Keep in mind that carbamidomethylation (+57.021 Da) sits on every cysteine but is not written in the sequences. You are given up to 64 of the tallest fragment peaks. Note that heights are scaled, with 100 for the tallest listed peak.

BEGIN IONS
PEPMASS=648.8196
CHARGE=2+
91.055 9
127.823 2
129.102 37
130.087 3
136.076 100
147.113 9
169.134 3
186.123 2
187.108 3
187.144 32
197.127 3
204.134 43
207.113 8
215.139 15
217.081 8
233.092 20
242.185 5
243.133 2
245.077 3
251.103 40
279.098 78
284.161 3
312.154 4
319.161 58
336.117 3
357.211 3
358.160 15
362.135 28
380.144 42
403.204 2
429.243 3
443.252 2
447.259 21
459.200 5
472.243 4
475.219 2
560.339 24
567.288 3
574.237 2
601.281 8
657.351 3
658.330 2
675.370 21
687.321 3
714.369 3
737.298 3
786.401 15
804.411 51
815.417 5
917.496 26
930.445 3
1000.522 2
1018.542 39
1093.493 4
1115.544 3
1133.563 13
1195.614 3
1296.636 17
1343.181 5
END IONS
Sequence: YDTLEDLKN[Deamidated]GK
Reliability: near certain, 99%
Modifications: deamidation on N9
Chemical formula: C56H89N13O22
Precursor error: +0.1 ppm
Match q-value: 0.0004
From protein: NmrA-like domain-containing protein (BJF96_g10301, A0AA44W7I1)
Location: 233-243
Taxon: Verticillium dahliae
Observed mass: 1295.625 Da
Peak assignments:
y1-H2O	129.102
y1-NH3	130.087
imm(Y)	136.076
y1	147.113
y2-H2O	186.123
y2-NH3	187.108
int(TL-CO)	187.144
int(TL-H2O)	197.127
y2	204.134
int(TL)	215.139
int(DT)	217.081
int(LK)	242.185
int(LE)	243.133
int(ED)	245.077
a2	251.103
b2	279.098
y3	319.161
int(DLK)	357.211
int(LED)	358.160
b3-H2O	362.135
b3	380.144
y4-H2O	429.243
y4	447.259
int(DLKN[Deamidated])	472.243
b4-H2O	475.219
y5	560.339
y10^2+	567.288
y6-H2O	657.351
y6	675.370
b6	737.298
y7-H2O	786.401
y7	804.411
y8	917.496
y9-H2O	1000.522
y9	1018.542
b9	1093.493
y10	1133.563
prec	1296.636

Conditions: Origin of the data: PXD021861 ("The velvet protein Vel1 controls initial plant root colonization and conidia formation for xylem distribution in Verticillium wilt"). Source species: Verticillium dahliae JR2. The sample: strain: JR2; material: mycelium; medium: potato dextrose medium; time: 72 h growth; extract: GFP-Trap affinity pull-down. Cleavage enzyme: trypsin. Spectrometer: Q Exactive HF. Note that fragments of known charge are reported as if singly charged.